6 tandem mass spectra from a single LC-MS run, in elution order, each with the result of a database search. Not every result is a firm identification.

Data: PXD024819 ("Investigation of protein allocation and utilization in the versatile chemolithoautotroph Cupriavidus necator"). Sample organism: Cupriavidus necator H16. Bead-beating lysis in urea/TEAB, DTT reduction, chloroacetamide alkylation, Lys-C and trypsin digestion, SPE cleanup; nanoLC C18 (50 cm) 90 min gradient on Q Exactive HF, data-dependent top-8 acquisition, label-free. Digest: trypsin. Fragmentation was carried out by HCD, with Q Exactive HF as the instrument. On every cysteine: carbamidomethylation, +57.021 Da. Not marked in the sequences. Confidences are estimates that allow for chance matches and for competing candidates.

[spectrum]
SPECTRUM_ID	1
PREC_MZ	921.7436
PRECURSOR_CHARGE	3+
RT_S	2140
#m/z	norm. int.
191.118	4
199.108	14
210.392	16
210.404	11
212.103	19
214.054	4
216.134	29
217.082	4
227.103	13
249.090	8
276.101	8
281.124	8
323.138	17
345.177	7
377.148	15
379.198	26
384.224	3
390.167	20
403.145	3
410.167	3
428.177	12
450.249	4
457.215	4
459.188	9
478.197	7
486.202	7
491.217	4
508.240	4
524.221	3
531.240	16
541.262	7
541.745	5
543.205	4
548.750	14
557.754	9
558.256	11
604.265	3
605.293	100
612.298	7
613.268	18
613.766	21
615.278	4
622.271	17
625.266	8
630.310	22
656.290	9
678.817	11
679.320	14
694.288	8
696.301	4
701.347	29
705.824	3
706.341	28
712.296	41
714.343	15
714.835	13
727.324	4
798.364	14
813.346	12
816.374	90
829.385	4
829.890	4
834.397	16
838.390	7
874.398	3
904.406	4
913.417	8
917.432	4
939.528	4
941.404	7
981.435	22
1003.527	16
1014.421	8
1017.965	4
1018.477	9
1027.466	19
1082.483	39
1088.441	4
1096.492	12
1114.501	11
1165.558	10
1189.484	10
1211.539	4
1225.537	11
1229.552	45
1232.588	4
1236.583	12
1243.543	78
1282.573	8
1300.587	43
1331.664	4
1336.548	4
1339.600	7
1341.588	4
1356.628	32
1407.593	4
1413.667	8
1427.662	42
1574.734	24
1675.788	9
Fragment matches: none made
Candidate peptides: no peptide assigned

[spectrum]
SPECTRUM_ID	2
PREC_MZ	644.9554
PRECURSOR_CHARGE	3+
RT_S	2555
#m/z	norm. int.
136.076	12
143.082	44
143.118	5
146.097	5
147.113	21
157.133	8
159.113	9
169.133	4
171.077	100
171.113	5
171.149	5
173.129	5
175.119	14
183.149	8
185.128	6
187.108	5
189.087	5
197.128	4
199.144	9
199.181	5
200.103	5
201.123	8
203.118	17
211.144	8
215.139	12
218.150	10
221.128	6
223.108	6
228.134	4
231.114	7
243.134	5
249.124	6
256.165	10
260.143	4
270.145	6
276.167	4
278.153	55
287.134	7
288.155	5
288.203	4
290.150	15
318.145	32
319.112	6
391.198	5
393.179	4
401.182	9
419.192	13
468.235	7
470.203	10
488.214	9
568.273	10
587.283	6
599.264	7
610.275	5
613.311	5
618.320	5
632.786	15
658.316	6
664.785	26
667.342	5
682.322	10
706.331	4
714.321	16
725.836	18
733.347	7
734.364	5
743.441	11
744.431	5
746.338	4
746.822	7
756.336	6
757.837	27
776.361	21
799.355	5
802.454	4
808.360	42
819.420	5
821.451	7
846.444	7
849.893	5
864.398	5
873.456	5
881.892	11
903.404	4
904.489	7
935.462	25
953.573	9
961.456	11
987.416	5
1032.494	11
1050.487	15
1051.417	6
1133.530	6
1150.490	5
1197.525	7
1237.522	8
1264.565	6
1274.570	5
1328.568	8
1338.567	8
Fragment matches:
143.082	a(2)
147.113	y(1)
159.113	int SV-CO
171.077	b(2)
173.129	int SL-CO
187.108	int SV
189.087	int TS
201.123	int SL
221.128	int FT-CO
231.114	int FT-H2O
249.124	int FT
260.143	y(2)-H2O
270.145	int TSV-H2O
278.153	y(2)
288.155	int TSV
290.150	a(3)
318.145	b(3)
391.198	a(4)
393.179	y(3)
401.182	b(4)-H2O
419.192	b(4)
468.235	y(8) 2+
488.214	b(5)-H2O
587.283	b(6)-H2O
599.264	y(10) 2+
632.786	y(11)-CH4SO 2+
664.785	y(11) 2+
682.322	y(12)-CH4SO 2+
714.321	y(12) 2+
725.836	y(13)-CH4SO 2+
757.837	y(13) 2+
776.361	y(14)-CH4SO 2+
799.355	y(14)-H2O 2+
808.360	y(14) 2+
849.893	y(15)-CH4SO 2+
881.892	y(15) 2+
935.462	y(8)
1050.487	y(9)
1133.530	y(10)-CH4SO
1197.525	y(10)
1237.522	b(12)-H2O
1264.565	y(11)-CH4SO
1328.568	y(11)
Candidate peptides: {"(+26)-SGFTSVMM(ox)DGSLREDMK": "85%", "something unlisted": "15%"}
Monoisotopic mass: 1931.8427 Da
Intensity explained: 63%
Bond coverage: 11 of 16

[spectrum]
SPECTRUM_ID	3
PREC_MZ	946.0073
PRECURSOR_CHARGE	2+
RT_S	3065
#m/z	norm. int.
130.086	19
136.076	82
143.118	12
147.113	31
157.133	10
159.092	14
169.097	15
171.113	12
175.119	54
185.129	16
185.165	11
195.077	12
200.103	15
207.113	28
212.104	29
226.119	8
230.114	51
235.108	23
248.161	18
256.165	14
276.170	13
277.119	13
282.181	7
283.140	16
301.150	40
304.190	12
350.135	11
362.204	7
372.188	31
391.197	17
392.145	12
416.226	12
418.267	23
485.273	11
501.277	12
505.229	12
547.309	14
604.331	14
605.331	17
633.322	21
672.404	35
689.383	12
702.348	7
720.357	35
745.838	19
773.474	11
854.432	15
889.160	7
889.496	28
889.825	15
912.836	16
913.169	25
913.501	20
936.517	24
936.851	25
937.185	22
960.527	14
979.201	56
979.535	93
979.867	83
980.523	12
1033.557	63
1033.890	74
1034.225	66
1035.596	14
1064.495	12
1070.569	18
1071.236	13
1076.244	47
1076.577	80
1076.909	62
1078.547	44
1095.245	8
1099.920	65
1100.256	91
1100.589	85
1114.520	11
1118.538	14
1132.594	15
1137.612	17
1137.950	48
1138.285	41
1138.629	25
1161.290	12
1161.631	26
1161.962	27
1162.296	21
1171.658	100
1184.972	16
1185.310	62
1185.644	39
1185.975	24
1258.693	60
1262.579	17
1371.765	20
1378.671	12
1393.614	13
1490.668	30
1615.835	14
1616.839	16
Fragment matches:
130.086	y(1)-NH3
147.113	y(1)
276.170	b(2)
391.197	b(3)
418.267	y(4)
547.309	y(5)
605.331	a(5)
633.322	b(5)
702.348	b(6)-H2O
720.357	b(6)
773.474	y(7)
1118.538	b(10)
1171.658	y(11)
1258.693	y(12)
1371.765	y(13)
1615.835	y(15)
1616.839	y(15) M+1
Candidate peptides: {"KFDELSPSVDLLETGIK": "90%"}
Monoisotopic mass: 1889.9986 Da
Intensity explained: 16%
Bond coverage: 9 of 16

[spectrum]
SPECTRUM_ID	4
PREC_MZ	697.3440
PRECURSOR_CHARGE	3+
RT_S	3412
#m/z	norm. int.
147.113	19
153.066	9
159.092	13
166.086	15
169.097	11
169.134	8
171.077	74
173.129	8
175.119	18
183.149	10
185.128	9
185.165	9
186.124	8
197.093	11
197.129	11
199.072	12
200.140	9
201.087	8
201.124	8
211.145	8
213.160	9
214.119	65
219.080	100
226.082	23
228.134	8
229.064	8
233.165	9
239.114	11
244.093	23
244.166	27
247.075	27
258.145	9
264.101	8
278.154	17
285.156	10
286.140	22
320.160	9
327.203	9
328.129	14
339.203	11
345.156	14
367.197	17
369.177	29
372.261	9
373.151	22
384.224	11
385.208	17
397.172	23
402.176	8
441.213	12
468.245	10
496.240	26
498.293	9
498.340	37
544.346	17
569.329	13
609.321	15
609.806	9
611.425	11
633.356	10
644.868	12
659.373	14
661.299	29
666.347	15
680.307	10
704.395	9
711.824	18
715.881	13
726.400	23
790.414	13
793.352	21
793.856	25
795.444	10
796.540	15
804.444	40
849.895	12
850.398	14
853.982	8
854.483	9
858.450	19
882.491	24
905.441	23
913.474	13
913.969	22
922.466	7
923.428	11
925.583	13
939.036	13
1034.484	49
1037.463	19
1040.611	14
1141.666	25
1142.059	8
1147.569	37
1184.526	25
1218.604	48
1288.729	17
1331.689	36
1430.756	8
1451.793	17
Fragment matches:
147.113	y(1)
219.080	a(2)
229.064	b(2)-H2O
244.166	y(2)
247.075	b(2)
286.140	int N(deam)GI
327.203	int TKP
372.261	y(3)
385.208	int N(deam)GIV
544.346	y(5)
609.806	y(11) 2+
659.373	y(6)
666.347	y(12) 2+
715.881	y(13) 2+
790.414	y(7)
858.450	y(16) 2+
905.441	y(8)
913.474	y(17)-H2O 2+
913.969	y(17)-NH3 2+
1034.484	y(9)
1147.569	y(10)
1218.604	y(11)
1331.689	y(12)
1430.756	y(13)
Candidate peptides: {"DMQN(deam)GIVLAIEDMN(deam)ATKPK": "95%"}
Monoisotopic mass: 2089.0071 Da
Intensity explained: 33%
Bond coverage: 14 of 18

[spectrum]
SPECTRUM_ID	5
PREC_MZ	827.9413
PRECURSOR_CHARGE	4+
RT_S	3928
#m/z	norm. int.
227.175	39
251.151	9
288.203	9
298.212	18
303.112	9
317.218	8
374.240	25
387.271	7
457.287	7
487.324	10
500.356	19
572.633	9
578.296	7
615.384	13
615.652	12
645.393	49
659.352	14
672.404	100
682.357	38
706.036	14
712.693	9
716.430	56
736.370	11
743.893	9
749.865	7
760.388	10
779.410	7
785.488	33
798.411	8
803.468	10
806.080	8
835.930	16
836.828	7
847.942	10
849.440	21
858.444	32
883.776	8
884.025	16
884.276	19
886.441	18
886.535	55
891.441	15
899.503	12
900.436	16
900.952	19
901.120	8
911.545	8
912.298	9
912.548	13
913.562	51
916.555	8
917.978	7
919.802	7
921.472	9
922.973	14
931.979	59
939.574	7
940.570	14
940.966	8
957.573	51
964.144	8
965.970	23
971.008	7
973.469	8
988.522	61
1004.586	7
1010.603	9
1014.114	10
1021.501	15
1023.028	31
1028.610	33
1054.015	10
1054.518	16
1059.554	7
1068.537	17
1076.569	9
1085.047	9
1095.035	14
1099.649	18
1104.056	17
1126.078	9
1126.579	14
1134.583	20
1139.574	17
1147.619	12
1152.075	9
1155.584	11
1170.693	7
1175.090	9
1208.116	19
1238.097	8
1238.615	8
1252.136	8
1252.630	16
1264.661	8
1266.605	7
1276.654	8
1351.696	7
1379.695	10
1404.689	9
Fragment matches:
251.151	b(2)
288.203	y(2)
303.112	int CAA
387.271	y(3)
500.356	y(4)
572.633	b(17) 3+
615.384	y(5)
659.352	b(19) 3+
672.404	y(6)
712.693	b(20) 3+
736.370	b(21) 3+
743.893	b(14) 2+
779.410	b(15) 2+
785.488	y(7)
849.440	b(17)-H2O 2+
858.444	b(17) 2+
886.535	y(8)
922.973	b(18)-H2O 2+
931.979	b(18) 2+
957.573	y(9)
988.522	b(19) 2+
1010.603	y(10)-H2O
1028.610	y(10)
1068.537	b(20) 2+
1099.649	y(11)
1104.056	b(21) 2+
1139.574	b(22) 2+
1170.693	y(12)
1175.090	b(23) 2+
1252.136	b(25)-H2O 2+
1252.630	b(25)-NH3 2+
Candidate peptides: {"LHGASHSVIADRIEAGTFLCAAAATLGDLVLR picked at isotope +3": "99%"}
Monoisotopic mass: 3304.7350 Da
Intensity explained: 42%
Bond coverage: 17 of 31

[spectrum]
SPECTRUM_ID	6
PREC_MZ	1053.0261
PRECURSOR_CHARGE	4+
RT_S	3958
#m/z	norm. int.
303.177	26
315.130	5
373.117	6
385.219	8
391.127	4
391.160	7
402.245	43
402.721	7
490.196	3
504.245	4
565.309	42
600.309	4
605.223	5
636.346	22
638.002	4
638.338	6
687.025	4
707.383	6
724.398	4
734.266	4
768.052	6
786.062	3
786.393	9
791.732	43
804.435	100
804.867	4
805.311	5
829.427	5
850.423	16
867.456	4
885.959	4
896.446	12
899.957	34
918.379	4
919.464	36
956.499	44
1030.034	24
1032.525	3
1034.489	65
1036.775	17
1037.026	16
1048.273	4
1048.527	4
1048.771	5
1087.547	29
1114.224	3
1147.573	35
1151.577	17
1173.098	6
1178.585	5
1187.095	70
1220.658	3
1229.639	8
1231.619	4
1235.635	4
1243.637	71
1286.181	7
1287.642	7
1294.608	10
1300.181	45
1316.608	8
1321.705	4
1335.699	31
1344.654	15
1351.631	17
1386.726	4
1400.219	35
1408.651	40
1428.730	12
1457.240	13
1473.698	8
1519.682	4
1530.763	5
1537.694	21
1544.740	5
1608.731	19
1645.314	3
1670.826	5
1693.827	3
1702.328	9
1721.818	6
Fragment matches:
303.177	y(2)
315.130	int DQA
385.219	b(3)
391.127	int EGGM(ox)
391.160	int FDQ
402.245	y(3)
402.721	y(7) 2+
504.245	int LFDQ
565.309	y(4)
600.309	b(16) 3+
636.346	y(5)
638.002	b(17) 3+
638.338	b(17) 3+ M+1
687.025	b(18) 3+
707.383	y(6)
724.398	b(6)
768.052	b(20) 3+
786.393	b(14) 2+
791.732	b(21) 3+
804.435	y(7)
804.867	y(15) 2+
829.427	b(22) 3+
850.423	b(15) 2+
896.446	b(8)
899.957	b(16) 2+
919.464	y(8)
956.499	b(17) 2+
1030.034	b(18) 2+
1034.489	y(9)
1048.273	p-NH3 4+
1048.527	p-NH3 4+ M+1
1048.771	p-NH3 4+ M+2
1087.547	b(19) 2+
1147.573	y(10)
1151.577	b(20) 2+
1178.585	b(21)-NH3 2+
1187.095	b(21) 2+
1243.637	b(22) 2+
1294.608	y(11)
1300.181	b(23) 2+
1316.608	b(12)
1335.699	b(24) 2+
1344.654	y(13)-CH4SO
1351.631	y(12)
1400.219	b(25) 2+
1408.651	y(13)
1428.730	b(26) 2+
1457.240	b(27) 2+
1473.698	y(14)-CH4SO
1519.682	y(14)-H2O
1530.763	b(28) 2+
1537.694	y(14)
1544.740	y(15)-CH4SO
1608.731	y(15)
1693.827	b(31)-NH3 2+
1702.328	b(31) 2+
1721.818	y(16)
Candidate peptides: {"LRDLPEGDAFSDRVQVLFDQALLAEGGM(ox)LDDPAAYVQR picked at isotope +2": "99%"}
Monoisotopic mass: 4206.0692 Da
Intensity explained: 90%
Bond coverage: 27 of 37